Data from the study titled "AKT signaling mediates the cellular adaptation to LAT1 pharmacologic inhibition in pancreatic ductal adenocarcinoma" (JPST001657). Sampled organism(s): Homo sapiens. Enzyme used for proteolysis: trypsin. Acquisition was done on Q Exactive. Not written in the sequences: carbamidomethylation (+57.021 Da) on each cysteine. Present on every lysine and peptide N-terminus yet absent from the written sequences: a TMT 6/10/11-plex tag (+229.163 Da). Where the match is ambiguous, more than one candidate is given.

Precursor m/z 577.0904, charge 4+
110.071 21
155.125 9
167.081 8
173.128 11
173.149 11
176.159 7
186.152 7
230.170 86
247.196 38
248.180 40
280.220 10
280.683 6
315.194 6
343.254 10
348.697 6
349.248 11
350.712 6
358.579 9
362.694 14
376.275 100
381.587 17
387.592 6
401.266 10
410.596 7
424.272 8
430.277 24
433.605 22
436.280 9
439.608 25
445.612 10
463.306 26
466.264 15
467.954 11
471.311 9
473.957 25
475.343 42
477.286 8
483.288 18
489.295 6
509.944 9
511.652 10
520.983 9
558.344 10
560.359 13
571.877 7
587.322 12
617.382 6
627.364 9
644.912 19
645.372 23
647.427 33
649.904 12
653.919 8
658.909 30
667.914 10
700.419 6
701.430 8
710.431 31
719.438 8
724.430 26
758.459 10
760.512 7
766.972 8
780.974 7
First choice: KKES[Phospho]SSMLATVK
Confidence: medium, 80%
Could also be: KKESS[Phospho]SMLATVK (very low, 10%); KKESSS[Phospho]MLATVK (very low, 10%)
Protein match: Protein ITPRID2 (ITPRID2, P28290)
Marked peaks, taking the likeliest candidate: intact tag at 230.170 | b3+++ at 358.579 | y1 at 376.275 | y2 at 475.343 | b4-H3PO4++ at 571.877 | y4 at 647.427 | b6-H3PO4++ at 658.909 | b7-H3PO4++ at 724.430 | y5 at 760.512 | b8-H3PO4++ at 780.974